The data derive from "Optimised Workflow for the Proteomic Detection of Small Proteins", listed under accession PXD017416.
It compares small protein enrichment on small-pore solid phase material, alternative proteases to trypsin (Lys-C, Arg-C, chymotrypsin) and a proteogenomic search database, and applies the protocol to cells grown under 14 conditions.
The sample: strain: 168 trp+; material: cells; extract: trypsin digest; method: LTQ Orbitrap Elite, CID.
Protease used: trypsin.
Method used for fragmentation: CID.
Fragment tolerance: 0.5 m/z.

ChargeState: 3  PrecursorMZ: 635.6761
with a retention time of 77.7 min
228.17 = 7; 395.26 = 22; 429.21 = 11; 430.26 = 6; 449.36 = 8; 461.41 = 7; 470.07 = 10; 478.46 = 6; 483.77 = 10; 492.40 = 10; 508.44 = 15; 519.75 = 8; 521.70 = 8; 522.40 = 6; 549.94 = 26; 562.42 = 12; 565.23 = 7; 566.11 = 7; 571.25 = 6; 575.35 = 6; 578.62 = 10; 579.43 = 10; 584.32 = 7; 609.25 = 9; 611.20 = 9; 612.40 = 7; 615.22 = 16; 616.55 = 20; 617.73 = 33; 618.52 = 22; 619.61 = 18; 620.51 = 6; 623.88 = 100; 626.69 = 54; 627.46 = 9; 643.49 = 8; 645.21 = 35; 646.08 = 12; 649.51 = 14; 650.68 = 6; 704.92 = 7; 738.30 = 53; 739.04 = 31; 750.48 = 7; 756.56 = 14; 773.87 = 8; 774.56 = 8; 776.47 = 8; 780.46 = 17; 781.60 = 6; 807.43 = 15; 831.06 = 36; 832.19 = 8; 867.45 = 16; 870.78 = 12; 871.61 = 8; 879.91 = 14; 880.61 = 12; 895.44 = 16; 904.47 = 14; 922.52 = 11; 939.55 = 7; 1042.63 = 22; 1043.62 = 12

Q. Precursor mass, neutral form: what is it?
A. The neutral mass is 1904.006 Da, from (m/z − 1.00728) × 3.

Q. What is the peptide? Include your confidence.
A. KLGMNVLNLDGTSTSVQK (secure)

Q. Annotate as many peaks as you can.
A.
- 461.41: y4
- 492.40: b9^2
- 549.94: b10^2
- 562.42: y5
- 575.35: y11^2
- 578.62: b11^2
- 643.49: b6
- 649.51: y6
- 650.68: y6 isotope
- 738.30: y14^2
- 750.48: y7
- 756.56: b7
- 807.43: y8
- 879.91: b17^2 or y17-H2O^2
- 922.52: y9

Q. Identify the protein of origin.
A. Aspartate carbamoyltransferase catalytic subunit (pyrB, P05654), residues 60 to 77.

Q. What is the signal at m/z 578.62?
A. At m/z 578.62: b11^2, corresponding to the first 11 residues (KLGMNVLNLDG), charge 2+.

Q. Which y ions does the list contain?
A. y4, y5, y6, y7, y8, y9, y11 and y14.

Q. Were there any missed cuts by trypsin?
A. 1: after K1.